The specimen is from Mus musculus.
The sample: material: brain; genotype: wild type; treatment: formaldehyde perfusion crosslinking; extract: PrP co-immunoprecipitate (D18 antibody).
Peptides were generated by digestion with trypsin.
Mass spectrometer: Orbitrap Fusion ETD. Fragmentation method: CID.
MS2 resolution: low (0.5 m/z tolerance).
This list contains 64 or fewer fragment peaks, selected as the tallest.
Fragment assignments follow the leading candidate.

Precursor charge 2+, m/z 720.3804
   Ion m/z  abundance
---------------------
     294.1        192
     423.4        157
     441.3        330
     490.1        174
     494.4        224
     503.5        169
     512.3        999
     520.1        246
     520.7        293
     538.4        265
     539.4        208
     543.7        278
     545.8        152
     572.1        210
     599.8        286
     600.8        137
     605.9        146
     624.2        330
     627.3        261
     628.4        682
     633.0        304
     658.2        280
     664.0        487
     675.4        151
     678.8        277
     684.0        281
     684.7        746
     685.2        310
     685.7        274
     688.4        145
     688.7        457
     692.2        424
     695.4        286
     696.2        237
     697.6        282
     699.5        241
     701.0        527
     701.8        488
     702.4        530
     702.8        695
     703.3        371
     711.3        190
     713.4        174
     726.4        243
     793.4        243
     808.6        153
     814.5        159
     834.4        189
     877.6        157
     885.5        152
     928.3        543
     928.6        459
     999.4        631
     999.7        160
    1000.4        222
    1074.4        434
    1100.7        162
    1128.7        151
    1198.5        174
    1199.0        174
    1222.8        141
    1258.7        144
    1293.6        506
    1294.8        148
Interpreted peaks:
- y2, 294.1
- y4, 512.3
- y5, 627.3
- y9, 999.4
- y11, 1198.5
- y11++, 599.8
- b6, 685.2
- b9, 928.3
- b12, 1293.6
- b4-H2O, 423.4
- b5-H2O, 538.4
- b4 or y3, 441.3
- p-H2O++, 711.3
Peptide: KIAKDEGAN(deam)AFFK, fairly confident
Mods: deamidation on N9 | Formula: C66H102N16O20 | Calculated monoisotopic mass: 1438.7456 Da | Cleavages seen: 7 of 12 | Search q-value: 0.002 | Protein: ADP/ATP translocase 1 (Slc25a4, P48962) | Organism: Mus musculus | Observed mass: 1438.746 Da